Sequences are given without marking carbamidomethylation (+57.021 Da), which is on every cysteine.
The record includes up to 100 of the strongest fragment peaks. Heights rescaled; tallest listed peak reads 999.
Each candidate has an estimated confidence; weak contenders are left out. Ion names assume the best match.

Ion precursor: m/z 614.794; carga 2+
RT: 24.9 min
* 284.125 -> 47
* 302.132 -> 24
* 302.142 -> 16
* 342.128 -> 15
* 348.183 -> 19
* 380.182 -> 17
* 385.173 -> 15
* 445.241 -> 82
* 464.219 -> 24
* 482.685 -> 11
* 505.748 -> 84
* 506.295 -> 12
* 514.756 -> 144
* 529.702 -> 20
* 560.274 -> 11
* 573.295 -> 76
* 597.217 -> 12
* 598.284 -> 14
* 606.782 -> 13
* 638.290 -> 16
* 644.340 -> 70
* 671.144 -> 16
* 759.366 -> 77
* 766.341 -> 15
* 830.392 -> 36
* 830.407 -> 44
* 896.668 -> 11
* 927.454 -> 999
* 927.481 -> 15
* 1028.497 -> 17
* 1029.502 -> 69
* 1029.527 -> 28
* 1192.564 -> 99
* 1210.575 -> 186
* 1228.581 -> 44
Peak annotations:
y11 927.454
y12^2 514.756
y12-H2O^2 505.748
y5 445.241
y9 759.366
y7 573.295
y8 644.340
b3-H2O 284.125
y10 830.407
parent 1228.581
b3 302.132
y4 348.183
y12 1028.497
y9^2 380.182
b7-H2O 638.290
b9-H2O 766.341
internal TPAD 385.173
Top hit: EATPADAGAPSGGK (prob. 99%)
Modifications: none
Formula: C50H81N15O21
Theoretical neutral mass: 1227.5731 Da
Intensity explained: 75%
Bond coverage: 8 of 13
Order not fixed by the main ion series: E1-A2, G8-A9, S11-K14

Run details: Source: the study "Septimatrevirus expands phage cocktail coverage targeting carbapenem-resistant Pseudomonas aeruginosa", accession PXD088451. Proteolysis: trypsin. Spectra were acquired on timsTOF HT.